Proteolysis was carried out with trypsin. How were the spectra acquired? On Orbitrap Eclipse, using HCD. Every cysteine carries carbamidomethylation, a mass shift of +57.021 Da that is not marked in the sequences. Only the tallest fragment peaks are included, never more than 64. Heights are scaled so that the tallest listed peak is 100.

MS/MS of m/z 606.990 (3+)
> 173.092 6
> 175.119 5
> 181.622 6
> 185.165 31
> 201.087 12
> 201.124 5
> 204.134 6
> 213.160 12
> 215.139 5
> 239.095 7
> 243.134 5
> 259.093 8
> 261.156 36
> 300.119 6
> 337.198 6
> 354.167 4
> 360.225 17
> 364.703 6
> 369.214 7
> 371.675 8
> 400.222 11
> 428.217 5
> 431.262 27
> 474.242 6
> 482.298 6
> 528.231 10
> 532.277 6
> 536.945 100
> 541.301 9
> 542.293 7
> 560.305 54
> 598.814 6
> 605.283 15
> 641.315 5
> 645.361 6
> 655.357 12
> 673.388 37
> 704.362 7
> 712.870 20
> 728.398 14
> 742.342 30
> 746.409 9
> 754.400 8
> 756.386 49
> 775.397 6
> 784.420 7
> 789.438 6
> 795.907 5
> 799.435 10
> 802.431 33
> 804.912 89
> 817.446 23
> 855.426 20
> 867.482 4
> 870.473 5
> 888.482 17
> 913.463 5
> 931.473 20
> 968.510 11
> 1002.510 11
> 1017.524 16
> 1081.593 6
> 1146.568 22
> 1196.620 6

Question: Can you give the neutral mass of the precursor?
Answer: 1817.948 Da, found by subtracting 1.00728 from the m/z and multiplying the difference by 3.

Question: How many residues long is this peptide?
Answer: The peptide has 18 residues.

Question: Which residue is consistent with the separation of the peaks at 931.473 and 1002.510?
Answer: The gap comes to 71.037. The residue that fits is alanine (A), residue mass 71.037.

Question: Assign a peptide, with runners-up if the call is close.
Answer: {"LPGTIYTAAEEIEAVGGK": "99%"}

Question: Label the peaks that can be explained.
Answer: 173.092 = int. TA, 201.087 = int. AE, 204.134 = y2, 215.139 = int. TI, 243.134 = int. EI, 259.093 = int. EE, 261.156 = y3, 337.198 = y7^2+, 360.225 = y4, 369.214 = b4, 431.262 = y5, 482.298 = b5, 532.277 = int. PGTIY, 536.945 = y16^3+, 542.293 = y6-18, 560.305 = y6, 645.361 = b6, 673.388 = y7, 728.398 = b7-18, 746.409 = b7, 784.420 = y8-18, 795.907 = y16-18^2+, 799.435 = b8-18, 802.431 = y8, 804.912 = y16^2+, 817.446 = b8, 870.473 = b9-18, 888.482 = b9, 913.463 = y9-18, 931.473 = y9, 1002.510 = y10, 1017.524 = b10, 1146.568 = b11
Further peaks fit a co-eluting peptide: VLPSDLDLLLHMNNAR (3+, m/z 607.66): 175.119 = y1, 213.160 = b2, 474.242 = y4, 605.283 = y5, 742.342 = y6, 855.426 = y7, 968.510 = y8, 1081.593 = y9, 1196.620 = y10